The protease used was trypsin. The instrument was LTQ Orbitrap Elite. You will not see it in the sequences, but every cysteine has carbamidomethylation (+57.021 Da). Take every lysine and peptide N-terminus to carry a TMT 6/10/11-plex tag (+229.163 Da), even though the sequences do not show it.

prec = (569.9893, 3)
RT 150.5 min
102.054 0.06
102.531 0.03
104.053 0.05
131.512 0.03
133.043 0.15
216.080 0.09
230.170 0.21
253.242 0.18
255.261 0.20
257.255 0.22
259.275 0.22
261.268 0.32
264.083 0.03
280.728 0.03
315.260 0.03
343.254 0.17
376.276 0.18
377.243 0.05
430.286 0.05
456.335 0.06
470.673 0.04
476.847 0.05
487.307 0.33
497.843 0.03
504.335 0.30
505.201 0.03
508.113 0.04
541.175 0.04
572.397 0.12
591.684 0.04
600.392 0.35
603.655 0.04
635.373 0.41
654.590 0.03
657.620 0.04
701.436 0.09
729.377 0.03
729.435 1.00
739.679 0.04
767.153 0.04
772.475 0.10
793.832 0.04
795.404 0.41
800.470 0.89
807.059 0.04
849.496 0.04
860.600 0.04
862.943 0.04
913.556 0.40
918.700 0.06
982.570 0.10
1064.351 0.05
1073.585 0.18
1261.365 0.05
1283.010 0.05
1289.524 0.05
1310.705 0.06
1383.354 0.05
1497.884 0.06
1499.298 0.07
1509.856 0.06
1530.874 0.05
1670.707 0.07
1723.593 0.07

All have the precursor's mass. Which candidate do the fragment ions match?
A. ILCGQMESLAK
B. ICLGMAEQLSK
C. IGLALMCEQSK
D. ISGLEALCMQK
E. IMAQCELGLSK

Which one? D, ISGLEALCMQK. Series b and y, matched ions: 3 for A, 2 for B, 2 for C, 12 for D and 2 for E.

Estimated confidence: 99%
Peak labels: 102.054 E immonium, 104.053 M immonium, 133.043 C(cam) immonium, 230.170 tag ion, 315.260 a1, 343.254 b1, 376.276 y1, 430.286 b2, 487.307 b3, 504.335 y2, 572.397 a4, 600.392 b4, 635.373 y3, 701.436 a5, 729.435 b5, 772.475 a6, 795.404 y4, 800.470 b6, 913.556 b7, 1073.585 b8